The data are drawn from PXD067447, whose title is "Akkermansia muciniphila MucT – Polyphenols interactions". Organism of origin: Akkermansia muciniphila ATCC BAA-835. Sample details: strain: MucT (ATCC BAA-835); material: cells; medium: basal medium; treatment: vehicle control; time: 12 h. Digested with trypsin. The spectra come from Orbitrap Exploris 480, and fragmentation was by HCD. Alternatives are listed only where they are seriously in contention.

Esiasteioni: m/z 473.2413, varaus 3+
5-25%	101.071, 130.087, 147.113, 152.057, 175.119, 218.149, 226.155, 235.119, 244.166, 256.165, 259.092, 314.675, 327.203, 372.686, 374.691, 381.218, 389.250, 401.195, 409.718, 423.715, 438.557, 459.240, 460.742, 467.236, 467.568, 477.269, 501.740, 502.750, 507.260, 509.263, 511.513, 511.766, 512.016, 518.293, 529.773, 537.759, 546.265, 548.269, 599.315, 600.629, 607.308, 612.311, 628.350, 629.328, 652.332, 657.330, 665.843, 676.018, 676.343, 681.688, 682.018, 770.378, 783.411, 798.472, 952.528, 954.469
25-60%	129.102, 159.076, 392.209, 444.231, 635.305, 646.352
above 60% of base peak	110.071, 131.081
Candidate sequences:
#1 N(-nh3)FRPHHQETIR [65%]
Fragment assignments: Q immonium (101.07); H immonium (110.07); y1 (175.12); y5-H2O++ (314.68); y3 (389.25); y6++ (392.21); b3 (401.20); y7++ (460.74); precursor-H2O+++ (467.24); precursor-NH3+++ (467.57); y8++ (509.26); y4 (518.29); a5 (607.31); y5-NH3 (629.33); b5 (635.31); y5 (646.35); y10-NH3++ (652.33); y6 (783.41)